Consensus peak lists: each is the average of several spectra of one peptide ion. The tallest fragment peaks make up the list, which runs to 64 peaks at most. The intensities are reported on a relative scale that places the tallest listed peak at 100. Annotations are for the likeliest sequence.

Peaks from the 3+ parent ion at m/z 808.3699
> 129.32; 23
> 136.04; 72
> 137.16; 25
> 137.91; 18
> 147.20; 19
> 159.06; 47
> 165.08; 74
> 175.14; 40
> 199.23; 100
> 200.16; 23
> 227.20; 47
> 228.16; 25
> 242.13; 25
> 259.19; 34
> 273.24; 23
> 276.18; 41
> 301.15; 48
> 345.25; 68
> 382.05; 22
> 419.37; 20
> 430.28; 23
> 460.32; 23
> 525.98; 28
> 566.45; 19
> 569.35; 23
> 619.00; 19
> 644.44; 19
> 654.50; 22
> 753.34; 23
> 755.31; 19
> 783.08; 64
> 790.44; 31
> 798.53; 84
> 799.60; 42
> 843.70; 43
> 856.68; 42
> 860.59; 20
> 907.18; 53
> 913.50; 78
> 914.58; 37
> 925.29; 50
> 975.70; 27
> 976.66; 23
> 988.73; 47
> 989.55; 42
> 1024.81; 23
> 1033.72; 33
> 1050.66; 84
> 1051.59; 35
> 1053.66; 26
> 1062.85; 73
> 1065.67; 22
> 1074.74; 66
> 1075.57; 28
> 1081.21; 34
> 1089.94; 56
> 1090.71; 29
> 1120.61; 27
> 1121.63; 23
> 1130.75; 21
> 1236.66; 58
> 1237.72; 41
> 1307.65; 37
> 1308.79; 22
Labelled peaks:
175.14 y1
460.32 y3
798.53 y7
913.50 y8
1050.66 y9
525.98 y9(2+)
1236.66 y10
619.00 y10(2+)
1307.65 y11
654.50 y11(2+)
783.08 y14(2+)
856.68 y15(2+)
907.18 y16(2+)
988.73 y17(2+)
1074.74 y19(2+)
276.18 b2
1065.67 y19-18(2+)
259.19 b2-17
430.28 b4-18 or b7(2+)
136.04 Imm-Y
159.06 Imm-W
799.60 y7 isotope
914.58 y8 isotope
1051.59 y9 isotope
1237.72 y10 isotope
1308.79 y11 isotope
Peptide: FQGDYTFGSLAWHDGGSHWVR
Match confidence: 99%
Competing matches: nothing close
Elemental formula: C112H147N31O31
Calculated monoisotopic mass: 2422.0879 Da
Explained intensity: 48%
Cleavages seen: 12 of 20
Order not fixed by the main ion series: F1-Q2, G3-D4, G8-L10, G15-H18, W19-V20

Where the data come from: Sample source (organism): Zea mays. The fragmentation method was HCD. Fragments were measured at unit resolution, so match them within 0.5 m/z.